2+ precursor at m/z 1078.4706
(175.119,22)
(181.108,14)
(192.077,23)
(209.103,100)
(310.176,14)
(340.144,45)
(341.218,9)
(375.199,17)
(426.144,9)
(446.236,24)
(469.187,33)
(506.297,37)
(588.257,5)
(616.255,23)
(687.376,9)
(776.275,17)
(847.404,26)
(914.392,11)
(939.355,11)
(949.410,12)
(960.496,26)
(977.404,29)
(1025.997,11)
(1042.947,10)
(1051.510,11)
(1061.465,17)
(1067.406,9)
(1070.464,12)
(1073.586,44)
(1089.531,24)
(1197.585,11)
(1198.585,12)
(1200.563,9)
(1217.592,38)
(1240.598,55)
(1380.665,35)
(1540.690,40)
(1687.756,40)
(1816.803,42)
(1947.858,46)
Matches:
1. AHMEFC[+57.0215]YQELC[+57.0215]QLAAER	almost certain
Elemental formula: C91H138N26O29S3
Error: -0.9 ppm
Matched intensity: 66%
Bond coverage: 14 of 16
From protein: Spectrin beta chain, non-erythrocytic 1 (SPTBN1, Q01082)
Organism: Homo sapiens
Neutral mass: 2154.927 Da
Order taken from the database: Q12-L13, A15-E16
Peak assignments:
y1 175.12
y3 375.20
y4 446.24
y6 687.38
y7 847.40
y8 960.50
y9 1089.53
y10 1217.59
y11 1380.67
y12 1540.69
y13 1687.76
y14 1816.80
y15 1947.86
y16++ 1042.95
b2 209.10
b3 340.14
b4 469.19
b5 616.26
b7 939.36
b8 1067.41
y10-NH3 1200.56
a2 181.11
a5 588.26

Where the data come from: Derived from Homo sapiens. Recorded for this sample: run type: fraction series; strain: Hep3B; material: cells; health: hepatocellular carcinoma; method: Q Exactive, data-dependent LC-MS/MS; fraction: fraction 6. Fragmentation | HCD.